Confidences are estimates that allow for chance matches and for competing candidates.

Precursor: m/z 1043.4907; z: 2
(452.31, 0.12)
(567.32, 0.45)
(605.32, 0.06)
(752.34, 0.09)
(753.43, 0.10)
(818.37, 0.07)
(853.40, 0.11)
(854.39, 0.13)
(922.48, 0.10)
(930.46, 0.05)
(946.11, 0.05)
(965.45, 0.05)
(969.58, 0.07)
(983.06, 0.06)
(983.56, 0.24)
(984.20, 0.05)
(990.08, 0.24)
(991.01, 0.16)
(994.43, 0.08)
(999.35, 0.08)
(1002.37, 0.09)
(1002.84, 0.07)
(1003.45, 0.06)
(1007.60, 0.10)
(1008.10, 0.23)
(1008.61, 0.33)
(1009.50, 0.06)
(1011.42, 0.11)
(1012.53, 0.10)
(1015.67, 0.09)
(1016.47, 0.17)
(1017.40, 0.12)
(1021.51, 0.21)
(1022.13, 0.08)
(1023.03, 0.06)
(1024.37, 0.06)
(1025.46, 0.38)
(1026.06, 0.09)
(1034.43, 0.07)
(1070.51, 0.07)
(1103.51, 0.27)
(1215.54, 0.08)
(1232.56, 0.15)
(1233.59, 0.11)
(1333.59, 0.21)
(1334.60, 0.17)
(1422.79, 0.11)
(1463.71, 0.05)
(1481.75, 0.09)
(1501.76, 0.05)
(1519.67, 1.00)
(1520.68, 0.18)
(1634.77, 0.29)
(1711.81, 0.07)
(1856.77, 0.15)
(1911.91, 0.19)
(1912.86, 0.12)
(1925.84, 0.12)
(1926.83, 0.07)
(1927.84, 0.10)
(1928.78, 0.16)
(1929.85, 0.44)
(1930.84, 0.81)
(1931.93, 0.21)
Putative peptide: (+304.21)-FDWTESYTFTEAER, 99%
Mass error: +0.8 ppm | Explained intensity: 47% | Cleavages seen: 11 of 13 | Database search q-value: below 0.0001 | Protein match: Isomerase (KY5_7846c, A0A291QMZ6) | Protein positions: 259-272
Ion assignments: 452.31 b1; 567.32 b2; 605.32 y5; 752.34 y6; 753.43 b3; 853.40 y7; 854.39 b4; 965.45 b5-H2O; 983.56 b5; 999.35 y8-NH3; 1016.47 y8; 1017.40 y8 isotope; 1034.43 parent-H2O^2+; 1070.51 b6; 1103.51 y9; 1215.54 b7-H2O or y10-NH3; 1232.56 y10; 1233.59 b7; 1333.59 y11; 1463.71 b9-H2O; 1481.75 b9; 1501.76 y12-H2O; 1519.67 y12; 1520.68 y12 isotope; 1634.77 y13; 1711.81 b11; 1911.91 b13; 1912.86 b13 isotope

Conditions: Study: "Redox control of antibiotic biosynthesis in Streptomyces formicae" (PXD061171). The sample comes from Streptomyces formicae. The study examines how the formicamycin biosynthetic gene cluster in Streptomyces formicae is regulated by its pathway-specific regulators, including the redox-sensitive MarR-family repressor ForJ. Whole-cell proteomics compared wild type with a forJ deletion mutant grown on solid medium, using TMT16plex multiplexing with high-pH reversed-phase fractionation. Sample conditions: material: whole-cell biomass; medium: SFM agar; time: 5 days growth. The protein sample was treated with trypsin for digestion. MS instrument: Orbitrap Eclipse | fragmentation: CID. MS2 resolution: low (0.5 m/z tolerance).